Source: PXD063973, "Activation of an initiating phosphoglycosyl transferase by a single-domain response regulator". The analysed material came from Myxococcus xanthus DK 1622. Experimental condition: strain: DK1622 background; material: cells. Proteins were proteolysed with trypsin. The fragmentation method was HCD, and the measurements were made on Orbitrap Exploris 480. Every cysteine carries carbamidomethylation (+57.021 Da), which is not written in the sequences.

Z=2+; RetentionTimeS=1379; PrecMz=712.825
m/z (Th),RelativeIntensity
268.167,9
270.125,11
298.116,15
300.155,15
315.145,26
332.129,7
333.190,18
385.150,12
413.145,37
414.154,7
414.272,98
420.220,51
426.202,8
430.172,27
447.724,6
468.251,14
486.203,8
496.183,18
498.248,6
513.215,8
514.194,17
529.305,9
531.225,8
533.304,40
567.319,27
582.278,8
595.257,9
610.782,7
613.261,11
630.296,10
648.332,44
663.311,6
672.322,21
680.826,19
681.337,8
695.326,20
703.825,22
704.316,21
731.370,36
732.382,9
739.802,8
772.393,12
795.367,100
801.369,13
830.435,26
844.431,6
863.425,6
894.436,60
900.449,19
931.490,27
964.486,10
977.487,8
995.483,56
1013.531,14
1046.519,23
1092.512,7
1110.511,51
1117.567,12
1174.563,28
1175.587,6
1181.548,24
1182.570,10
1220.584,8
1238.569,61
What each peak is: 333.190 [y3] | 420.220 [y4] | 533.304 [y5] | 648.332 [y6] | 795.367 [y7] | 894.436 [y8] | 447.724 [y8^2] | 995.483 [y9] | 498.248 [y9^2] | 1110.511 [y10] | 1181.548 [y11] | 1238.569 [y12] | 315.145 [b3] | 430.172 [b4] | 531.225 [b5] | 731.370 [y7-64] | 830.435 [y8-64] | 931.490 [y9-64] | 1046.519 [y10-64] | 582.278 [y11-18^2] | 1174.563 [y12-64] | 610.782 [y12-18^2] | 513.215 [b5-18] | 680.826 [prec-64^2] | 703.825 [prec-18^2] | 704.316 [prec-17^2]
Call: WGADTVM[Oxidation]DLSTGR 99%
Matched intensity: 60%; Backbone bonds with an ion: 10 of 12; From protein: Phosphomethylpyrimidine synthase (thiC, Q1D4L3); Neutral mass: 1423.635 Da